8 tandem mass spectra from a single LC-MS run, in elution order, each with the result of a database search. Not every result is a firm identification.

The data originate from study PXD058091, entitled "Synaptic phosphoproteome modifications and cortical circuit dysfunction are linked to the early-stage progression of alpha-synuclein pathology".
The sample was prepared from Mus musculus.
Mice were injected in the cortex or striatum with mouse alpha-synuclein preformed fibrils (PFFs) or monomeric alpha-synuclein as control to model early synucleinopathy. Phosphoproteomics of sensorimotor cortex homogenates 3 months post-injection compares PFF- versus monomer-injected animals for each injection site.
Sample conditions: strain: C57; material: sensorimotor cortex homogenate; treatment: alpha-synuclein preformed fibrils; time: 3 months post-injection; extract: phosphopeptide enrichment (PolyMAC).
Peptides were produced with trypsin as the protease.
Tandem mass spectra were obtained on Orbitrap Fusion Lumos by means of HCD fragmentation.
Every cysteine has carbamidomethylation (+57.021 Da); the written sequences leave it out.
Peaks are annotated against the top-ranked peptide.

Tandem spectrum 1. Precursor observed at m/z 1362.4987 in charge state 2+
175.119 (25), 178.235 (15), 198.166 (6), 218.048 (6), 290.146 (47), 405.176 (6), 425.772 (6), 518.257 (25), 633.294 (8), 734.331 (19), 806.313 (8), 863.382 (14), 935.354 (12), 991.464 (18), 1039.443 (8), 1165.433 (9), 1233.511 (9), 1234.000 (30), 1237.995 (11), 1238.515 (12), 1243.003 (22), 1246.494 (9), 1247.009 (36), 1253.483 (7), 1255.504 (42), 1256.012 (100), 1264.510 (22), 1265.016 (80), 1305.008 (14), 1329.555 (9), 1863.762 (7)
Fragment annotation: y1 = 175.119, y2 = 290.146, y3 = 405.176, y4 = 518.257, y5 = 633.294, y6 = 734.331, b9-18 = 806.313, y7 = 863.382, b10-18 = 935.354, y8 = 991.464, b12-18 = 1165.433, y10-18 = 1255.504
First choice: EGEAAGGDHETES[+79.9663]TS[+79.9663]DKETDIDDR
Estimated confidence: 25%
Alternatives: EGEAAGGDHETES[+79.9663]T[+79.9663]SDKETDIDDR (prob. 20%); EGEAAGGDHETEST[+79.9663]S[+79.9663]DKETDIDDR (prob. 15%); EGEAAGGDHET[+79.9663]ES[+79.9663]TSDKETDIDDR (prob. 10%)
Too few site-determining ions to place the modification firmly.

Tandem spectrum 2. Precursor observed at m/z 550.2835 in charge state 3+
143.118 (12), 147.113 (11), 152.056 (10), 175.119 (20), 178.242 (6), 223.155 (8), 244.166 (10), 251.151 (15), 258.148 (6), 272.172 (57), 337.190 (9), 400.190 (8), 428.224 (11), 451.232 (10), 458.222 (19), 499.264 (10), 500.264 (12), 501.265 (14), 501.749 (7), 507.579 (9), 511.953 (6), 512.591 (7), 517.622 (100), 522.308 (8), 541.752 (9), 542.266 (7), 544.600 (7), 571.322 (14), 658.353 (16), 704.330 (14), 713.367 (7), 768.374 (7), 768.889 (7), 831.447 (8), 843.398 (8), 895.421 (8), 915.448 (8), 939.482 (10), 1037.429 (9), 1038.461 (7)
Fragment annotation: y1 = 175.119, y2 = 272.172, y12^3 = 512.591, prec-98^3 = 517.622, prec-17^3 = 544.600, y11^2 = 704.330, y12^2 = 768.374, y8 = 1037.429
First choice: IKELKPEQETT[+79.9663]PR
Estimated confidence: 85%
Alternatives: IKELKPEQET[+79.9663]TPR (prob. 15%)
Too few site-determining ions to place the modification firmly.

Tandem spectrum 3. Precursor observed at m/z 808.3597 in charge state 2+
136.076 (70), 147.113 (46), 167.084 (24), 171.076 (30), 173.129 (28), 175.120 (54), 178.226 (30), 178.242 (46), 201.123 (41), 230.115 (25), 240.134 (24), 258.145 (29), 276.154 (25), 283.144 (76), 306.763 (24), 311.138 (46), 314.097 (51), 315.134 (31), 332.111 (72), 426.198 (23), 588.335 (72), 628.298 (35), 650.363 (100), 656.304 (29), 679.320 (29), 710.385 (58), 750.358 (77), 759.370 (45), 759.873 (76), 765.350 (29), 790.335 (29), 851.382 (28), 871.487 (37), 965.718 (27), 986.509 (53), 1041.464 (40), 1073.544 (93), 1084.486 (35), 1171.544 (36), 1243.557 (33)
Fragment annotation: y1 = 147.113, y2-18 = 258.145, y2 = 276.154, b3-18 = 314.097, b3 = 332.111, y7-17^2 = 426.198, y5 = 588.335, prec-98^2 = 759.370, prec-98^2 iso1 = 759.873, y7-17 = 851.382, y8-98 = 871.487, y9-98 = 986.509, y10-98 = 1073.544, y9 = 1084.486, y10 = 1171.544
First choice: ESDLSDTLS[+79.9663]PSKEK
Estimated confidence: 90%
Alternatives: ESDLSDT[+79.9663]LSPSKEK (prob. 5%)
Too few site-determining ions to place the modification firmly.

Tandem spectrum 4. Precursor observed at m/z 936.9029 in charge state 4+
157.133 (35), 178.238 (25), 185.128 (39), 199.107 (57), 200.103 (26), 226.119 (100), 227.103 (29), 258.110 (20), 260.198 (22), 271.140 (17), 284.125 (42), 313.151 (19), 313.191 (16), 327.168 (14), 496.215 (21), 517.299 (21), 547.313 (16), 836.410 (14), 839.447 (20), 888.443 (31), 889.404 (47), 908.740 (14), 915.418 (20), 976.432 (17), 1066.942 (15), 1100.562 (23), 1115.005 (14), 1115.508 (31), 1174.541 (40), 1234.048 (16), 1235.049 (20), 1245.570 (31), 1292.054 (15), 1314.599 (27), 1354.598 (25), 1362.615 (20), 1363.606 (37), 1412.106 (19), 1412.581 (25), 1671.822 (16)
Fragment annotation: a2 = 157.133, b2 = 185.128, int(AAG) = 200.103, int(GAE) = 258.110, y2 = 260.198, int(AAGA) = 271.140, int(PASG) = 313.151, b4 = 313.191, y4 = 517.299, y7 = 889.404, y8 = 976.432, y20-98^2 = 1115.005, y20-98^2 iso1 = 1115.508, y10 = 1174.541, y11 = 1245.570, y12-98 = 1314.599, y26-17^2 = 1412.106, y12 = 1412.581
First choice: LAAGAES[+79.9663]PQPASGNSPSEDDRSKS[+79.9663]APTSPCDQELK
Estimated confidence: 45%
Alternatives: LAAGAESPQPASGNS[+79.9663]PSEDDRSKS[+79.9663]APTSPCDQELK (prob. 30%); LAAGAESPQPAS[+79.9663]GNSPSEDDRSKS[+79.9663]APTSPCDQELK (prob. 5%)
Too few site-determining ions to place the modification firmly.

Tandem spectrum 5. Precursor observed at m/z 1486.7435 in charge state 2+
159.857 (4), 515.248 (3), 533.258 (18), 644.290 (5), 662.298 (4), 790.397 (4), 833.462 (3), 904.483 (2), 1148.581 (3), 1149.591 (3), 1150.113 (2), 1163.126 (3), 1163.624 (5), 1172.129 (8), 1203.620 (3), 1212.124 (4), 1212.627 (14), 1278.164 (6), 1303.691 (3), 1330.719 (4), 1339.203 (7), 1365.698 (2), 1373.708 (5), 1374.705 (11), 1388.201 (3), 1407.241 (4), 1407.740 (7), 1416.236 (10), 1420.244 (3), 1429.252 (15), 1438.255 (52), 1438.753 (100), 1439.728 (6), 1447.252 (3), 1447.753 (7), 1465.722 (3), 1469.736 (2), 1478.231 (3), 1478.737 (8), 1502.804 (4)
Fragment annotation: y5-18 = 515.248, y5 = 533.258, y6-18 = 644.290, y6 = 662.298, y7 = 790.397, b8-98 = 833.462, y11 = 1148.581, y11 iso1 = 1149.591, y21^2 = 1163.624, y22-17^2 = 1203.620, y22^2 = 1212.124, y24-17^2 = 1303.691, y25-17^2 = 1339.203, y13 = 1373.708, prec-17^2 = 1478.231, prec-17^2 iso1 = 1478.737
First choice: T[+79.9663]PALSPQRPLTTQQPQSGTLKEPDSSK
Estimated confidence: 65%
Alternatives: TPALS[+79.9663]PQRPLTTQQPQSGTLKEPDSSK (prob. 20%)
Too few site-determining ions to place the modification firmly.

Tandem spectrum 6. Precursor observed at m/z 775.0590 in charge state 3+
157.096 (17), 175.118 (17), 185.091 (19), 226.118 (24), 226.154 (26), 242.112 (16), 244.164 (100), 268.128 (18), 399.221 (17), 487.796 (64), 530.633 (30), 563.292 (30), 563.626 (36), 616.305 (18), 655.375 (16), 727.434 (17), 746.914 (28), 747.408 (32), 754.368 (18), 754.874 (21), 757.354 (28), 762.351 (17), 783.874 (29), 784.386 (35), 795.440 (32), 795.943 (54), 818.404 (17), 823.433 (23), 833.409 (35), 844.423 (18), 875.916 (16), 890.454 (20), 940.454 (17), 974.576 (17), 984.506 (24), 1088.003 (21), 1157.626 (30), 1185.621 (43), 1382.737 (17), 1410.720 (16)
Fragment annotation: y2-18 = 226.154, b3-18 = 242.112, y2 = 244.164, int(PSTL) = 399.221, y7 = 727.434, y15^2 = 783.874, y16^2 = 833.409, b11-18 = 984.506
First choice: ATSPSTLVSTGPSSRS[+79.9663]PATTLPK
Estimated confidence: 30%
Alternatives: ATSPSTLVSTGPSS[+79.9663]RSPATTLPK (prob. 10%); ATSPSTLVS[+79.9663]TGPSSRSPATTLPK (prob. 5%); ATSPSTLVSTGPS[+79.9663]SRSPATTLPK (prob. 5%)
Too few site-determining ions to place the modification firmly.

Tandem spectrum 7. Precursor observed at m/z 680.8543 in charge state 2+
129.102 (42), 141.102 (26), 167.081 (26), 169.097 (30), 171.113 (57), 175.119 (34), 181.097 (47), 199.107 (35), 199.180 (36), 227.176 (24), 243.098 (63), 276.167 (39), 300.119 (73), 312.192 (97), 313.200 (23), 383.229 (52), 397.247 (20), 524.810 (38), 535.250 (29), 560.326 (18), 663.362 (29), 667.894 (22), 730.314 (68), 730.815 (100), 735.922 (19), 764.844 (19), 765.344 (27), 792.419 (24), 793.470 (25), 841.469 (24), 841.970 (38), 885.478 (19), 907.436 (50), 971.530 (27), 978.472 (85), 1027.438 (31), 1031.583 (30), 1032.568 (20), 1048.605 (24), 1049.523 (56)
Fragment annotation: y1-18 = 129.102, b4 = 383.229, y6 = 792.419, y7 = 907.436, y8 = 978.472
First choice: ALTPADWQM[+15.9949]IAK
Estimated confidence: 90%

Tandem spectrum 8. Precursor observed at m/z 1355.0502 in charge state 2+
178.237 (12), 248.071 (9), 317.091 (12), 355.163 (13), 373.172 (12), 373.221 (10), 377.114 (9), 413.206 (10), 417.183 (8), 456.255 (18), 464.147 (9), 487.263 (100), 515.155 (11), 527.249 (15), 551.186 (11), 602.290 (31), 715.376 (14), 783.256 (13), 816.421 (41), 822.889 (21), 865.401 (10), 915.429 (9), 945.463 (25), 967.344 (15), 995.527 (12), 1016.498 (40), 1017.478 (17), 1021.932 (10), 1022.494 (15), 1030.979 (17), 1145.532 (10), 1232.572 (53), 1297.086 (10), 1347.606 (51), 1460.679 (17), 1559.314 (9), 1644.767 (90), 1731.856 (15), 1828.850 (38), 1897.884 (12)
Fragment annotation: int(SC) = 248.071, b3-18 = 317.091, y3 = 373.221, int(CSE) = 377.114, int(PSLD) = 413.206, int(SCSE) = 464.147, y5 = 487.263, int(YS[+79.9663]PS) = 515.155, y6 = 602.290, y7 = 715.376, b7-98 = 783.256, y8 = 816.421, y16^2 = 822.889, y9 = 945.463, b9-98 = 967.344, y10 = 1016.498, y20-98^2 = 1030.979, y11 = 1145.532, y12 = 1232.572, y13 = 1347.606, y14 = 1460.679, y16 = 1644.767, y18 = 1828.850, y19-98 = 1897.884
First choice: SSCSEYS[+79.9663]PSPSLDSEAETLDGGPTR
Estimated confidence: 95%